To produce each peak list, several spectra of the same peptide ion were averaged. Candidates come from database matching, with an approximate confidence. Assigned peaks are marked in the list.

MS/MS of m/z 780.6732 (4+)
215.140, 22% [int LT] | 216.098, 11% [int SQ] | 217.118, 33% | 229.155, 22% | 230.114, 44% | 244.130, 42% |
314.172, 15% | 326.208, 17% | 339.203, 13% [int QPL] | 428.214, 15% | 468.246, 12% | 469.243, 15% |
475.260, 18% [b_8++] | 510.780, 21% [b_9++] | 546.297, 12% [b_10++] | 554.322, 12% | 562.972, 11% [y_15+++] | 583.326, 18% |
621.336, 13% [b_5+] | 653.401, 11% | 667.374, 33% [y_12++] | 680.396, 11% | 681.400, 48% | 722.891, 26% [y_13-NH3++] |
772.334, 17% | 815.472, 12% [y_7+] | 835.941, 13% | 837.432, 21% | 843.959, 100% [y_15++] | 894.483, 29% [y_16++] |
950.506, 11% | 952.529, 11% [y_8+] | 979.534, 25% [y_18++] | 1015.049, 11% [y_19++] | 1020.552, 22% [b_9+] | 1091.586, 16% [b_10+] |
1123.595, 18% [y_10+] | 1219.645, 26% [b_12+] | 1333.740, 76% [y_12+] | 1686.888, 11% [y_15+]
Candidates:
1) TRYSISQLAAAGLTPQQPLGNHQQASLLR (0.90)
Mods: none
Molecular formula: C135H223N43O42
Bond coverage: 12 of 28

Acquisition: The sample originates from Escherichia coli. MS/MS fragmentation: HCD.